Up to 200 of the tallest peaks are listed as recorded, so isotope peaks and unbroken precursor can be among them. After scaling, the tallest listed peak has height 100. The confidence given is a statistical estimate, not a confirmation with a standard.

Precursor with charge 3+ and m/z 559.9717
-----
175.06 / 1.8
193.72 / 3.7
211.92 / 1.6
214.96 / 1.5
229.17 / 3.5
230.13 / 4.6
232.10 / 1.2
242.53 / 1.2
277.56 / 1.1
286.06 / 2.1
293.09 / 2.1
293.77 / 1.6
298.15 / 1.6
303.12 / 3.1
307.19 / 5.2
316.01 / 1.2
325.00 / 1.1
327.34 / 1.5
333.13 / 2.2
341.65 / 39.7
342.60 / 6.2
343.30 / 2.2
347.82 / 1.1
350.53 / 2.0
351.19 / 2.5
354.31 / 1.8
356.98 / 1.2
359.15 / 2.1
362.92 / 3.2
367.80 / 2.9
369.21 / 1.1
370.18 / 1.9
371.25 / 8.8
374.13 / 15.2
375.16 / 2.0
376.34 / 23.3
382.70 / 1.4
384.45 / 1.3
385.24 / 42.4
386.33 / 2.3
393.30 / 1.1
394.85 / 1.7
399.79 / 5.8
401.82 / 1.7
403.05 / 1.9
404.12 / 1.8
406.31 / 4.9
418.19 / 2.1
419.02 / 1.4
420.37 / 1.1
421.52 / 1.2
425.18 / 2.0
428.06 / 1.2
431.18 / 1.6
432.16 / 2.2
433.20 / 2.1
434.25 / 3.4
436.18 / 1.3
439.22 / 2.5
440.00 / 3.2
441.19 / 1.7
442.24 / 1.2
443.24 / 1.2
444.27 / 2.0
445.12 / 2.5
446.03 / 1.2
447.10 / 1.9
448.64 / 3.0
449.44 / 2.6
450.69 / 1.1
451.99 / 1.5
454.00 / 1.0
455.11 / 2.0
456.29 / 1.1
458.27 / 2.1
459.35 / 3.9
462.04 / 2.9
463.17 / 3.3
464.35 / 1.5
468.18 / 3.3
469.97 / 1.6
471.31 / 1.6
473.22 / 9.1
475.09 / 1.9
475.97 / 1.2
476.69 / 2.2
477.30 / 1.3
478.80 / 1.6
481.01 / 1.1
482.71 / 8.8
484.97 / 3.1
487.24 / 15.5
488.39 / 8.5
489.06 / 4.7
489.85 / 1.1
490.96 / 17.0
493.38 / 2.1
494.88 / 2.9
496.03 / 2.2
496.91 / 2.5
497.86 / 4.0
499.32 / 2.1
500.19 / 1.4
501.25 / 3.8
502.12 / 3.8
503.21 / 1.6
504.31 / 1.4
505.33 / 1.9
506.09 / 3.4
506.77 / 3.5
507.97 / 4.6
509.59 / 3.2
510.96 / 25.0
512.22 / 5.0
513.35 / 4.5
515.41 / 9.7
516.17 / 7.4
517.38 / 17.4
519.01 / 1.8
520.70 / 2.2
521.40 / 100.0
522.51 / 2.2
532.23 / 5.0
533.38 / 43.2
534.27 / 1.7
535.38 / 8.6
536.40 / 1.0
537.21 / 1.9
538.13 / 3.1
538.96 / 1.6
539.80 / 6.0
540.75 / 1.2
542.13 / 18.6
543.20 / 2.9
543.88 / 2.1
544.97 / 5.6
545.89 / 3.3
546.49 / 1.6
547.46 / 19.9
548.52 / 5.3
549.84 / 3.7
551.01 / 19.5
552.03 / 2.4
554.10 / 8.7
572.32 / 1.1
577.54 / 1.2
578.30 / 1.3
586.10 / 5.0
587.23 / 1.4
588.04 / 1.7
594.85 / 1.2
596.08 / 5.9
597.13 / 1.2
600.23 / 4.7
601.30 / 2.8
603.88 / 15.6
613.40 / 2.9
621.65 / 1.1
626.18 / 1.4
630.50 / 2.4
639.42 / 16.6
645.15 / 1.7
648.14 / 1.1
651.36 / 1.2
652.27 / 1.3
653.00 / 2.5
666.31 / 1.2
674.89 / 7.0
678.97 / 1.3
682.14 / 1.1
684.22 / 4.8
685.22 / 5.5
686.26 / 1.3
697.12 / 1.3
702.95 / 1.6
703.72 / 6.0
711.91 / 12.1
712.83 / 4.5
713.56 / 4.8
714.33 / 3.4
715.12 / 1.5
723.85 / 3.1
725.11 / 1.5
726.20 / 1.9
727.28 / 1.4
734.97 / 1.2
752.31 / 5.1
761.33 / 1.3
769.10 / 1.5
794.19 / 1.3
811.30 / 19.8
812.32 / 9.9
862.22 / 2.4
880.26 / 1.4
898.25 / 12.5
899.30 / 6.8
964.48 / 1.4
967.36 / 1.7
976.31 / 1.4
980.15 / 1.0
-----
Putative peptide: [TMT6plex]-RVQS[Phospho]SPNLLAAGR [probable] / [TMT6plex]-RVQSS[Phospho]PNLLAAGR [outside chance]
The doubt is over which residue is modified.
Molecular formula: C65[13C]4H122N22[15N]O23P
Error: +0.4 ppm
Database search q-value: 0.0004
Measured neutral mass: 1676.893 Da
Residues whose order the peaks leave open: R1-Q3, A11-R13
Fragment ions (best match):
y3	303.12
b4-98^2	341.65
y4	374.13
y4+i	375.16
b5-98^2	385.24
b6^2	482.71
y5	487.24
b7-98^2	490.96
y10^2	533.38
b8-98^2	547.46
prec-18^3	554.10
y6	600.23
b9-98^2	603.88
b3	613.40
b10-98^2	639.42
b11-98^2	674.89
y8	811.30
y8+i	812.32
y9	898.25
y9+i	899.30

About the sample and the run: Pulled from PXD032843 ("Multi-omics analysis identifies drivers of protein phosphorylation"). Source species: Mus musculus. The sample: strain: Collaborative Cross strains (mixed in multiplex); material: liver; treatment: fasted 6 hours; extract: Fe-NTA phosphopeptide enrichment; multiplexed samples: male and female mice of 58 Collaborative Cross strains plus pooled reference. Enzymatic digestion was performed using trypsin. Peptide fragmentation: CID. Fragment m/z values are accurate only to about 0.5.